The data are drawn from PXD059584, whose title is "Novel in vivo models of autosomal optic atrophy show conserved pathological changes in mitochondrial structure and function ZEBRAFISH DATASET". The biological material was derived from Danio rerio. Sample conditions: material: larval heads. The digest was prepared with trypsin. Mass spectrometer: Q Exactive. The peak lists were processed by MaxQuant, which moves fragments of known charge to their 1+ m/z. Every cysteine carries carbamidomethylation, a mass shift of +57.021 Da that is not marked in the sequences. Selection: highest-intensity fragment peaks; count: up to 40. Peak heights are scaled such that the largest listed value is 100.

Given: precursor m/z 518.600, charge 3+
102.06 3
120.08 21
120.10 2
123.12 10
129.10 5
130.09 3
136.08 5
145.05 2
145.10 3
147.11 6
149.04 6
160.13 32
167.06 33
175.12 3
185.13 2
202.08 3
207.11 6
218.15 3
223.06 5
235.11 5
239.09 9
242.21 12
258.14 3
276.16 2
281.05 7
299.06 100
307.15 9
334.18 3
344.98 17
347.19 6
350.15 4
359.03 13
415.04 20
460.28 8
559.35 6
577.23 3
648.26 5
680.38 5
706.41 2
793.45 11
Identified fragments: 147.11: y1; 276.16: y2; 347.19: y3; 460.28: y4; 559.35: y5; 706.41: y6; 793.45: y7; 202.08: b2; 577.23: b5; 648.26: b6; 129.10: y1-H2O; 130.09: y1-NH3; 258.14: y2-H2O; 102.06: E immonium; 120.08: F immonium
Peptide: SNLM[Oxidation]DAISFVLAEK
Probability: 0.99
Elemental formula: C68H112N16O23S
Intensity explained: 21%
Bond coverage: 10 of 13
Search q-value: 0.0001
Stretches of unproven order: S1-N2, L3-D5